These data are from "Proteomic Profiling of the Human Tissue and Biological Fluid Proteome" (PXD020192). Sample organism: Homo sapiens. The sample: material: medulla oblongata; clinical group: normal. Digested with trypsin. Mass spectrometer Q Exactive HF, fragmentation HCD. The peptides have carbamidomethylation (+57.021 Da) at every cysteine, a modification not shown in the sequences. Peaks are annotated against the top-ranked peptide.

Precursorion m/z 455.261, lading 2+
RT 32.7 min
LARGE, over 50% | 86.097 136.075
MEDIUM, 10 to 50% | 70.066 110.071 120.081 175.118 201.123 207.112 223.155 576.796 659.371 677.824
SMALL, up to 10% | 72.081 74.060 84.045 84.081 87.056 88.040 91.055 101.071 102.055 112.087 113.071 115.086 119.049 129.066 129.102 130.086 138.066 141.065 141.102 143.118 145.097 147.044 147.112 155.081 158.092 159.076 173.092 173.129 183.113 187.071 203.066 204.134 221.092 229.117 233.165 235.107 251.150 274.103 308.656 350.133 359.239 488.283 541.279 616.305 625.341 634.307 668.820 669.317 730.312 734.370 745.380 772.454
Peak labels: none
First choice: unknown
Observed mass: 908.507 Da